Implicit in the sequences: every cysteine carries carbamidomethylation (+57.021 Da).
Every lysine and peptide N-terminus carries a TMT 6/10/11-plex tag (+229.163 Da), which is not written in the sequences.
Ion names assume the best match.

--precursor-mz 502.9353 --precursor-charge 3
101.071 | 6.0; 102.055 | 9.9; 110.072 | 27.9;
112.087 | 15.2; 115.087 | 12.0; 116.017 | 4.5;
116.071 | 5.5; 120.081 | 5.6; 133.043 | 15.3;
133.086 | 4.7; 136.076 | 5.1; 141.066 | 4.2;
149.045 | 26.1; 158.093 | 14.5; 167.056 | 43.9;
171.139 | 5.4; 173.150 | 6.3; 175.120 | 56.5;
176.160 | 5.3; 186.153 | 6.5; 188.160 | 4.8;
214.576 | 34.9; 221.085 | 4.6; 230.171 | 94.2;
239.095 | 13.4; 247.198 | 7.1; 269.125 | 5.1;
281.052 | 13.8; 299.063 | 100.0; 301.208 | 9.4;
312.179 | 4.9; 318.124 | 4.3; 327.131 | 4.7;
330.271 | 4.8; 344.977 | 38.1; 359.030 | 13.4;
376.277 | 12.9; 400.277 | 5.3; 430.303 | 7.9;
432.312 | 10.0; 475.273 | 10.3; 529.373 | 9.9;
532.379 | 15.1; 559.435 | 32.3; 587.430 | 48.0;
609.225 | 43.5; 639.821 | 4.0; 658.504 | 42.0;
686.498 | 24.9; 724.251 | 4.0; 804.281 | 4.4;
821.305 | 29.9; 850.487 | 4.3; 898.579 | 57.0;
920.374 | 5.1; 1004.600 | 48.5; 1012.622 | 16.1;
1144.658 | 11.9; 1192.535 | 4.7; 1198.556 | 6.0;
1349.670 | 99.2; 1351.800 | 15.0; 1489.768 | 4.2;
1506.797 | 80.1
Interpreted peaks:
175.120,y1 +R
609.225,y4 +NCC
724.251,y5 +D
821.305,y6 +P
920.374,y7 +V
587.430,b1 +K
686.498,b2 +V
898.579,b4 +PD
1012.622,b5 +N
158.093,y1-NH3
318.124,y2-NH3
804.281,y6-NH3
559.435,a1
658.504,a2
1506.797,p
327.131,int. PDN
112.087,imm(R-NH3)
133.043,imm(C(cam))
230.171,whole tag
Top candidate: KVPDNCCR [99%]
Modified residues: only the fixed ones; Monoisotopic mass: 1505.7848 Da; Error: -0.5 ppm; Cleavages seen: 6 of 7; Protein: 3-hydroxy-3-methylglutaryl-coenzyme A reductase (HMGCR, P04035); Protein positions: 363-370; Species: Homo sapiens; Measured neutral mass: 1505.784 Da; Residues whose order the peaks leave open: none

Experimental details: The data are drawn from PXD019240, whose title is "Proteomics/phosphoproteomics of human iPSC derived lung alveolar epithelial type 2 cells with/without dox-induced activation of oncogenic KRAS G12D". Sample from Homo sapiens. Sample conditions: strain: iPSC line with NKX2-1 GFP and SFTPC tdTomato reporters; material: iPSC-derived alveolar epithelial type 2 cells; genotype: doxycycline-inducible KRAS G12D in AAVS1; extract: whole proteome; tmt mix: doxycycline vs vehicle. Peptides were produced with trypsin as the protease. Analysis was carried out on Q Exactive HF-X. Fragment peaks have been charge-reduced to 1+ wherever their charge could be determined.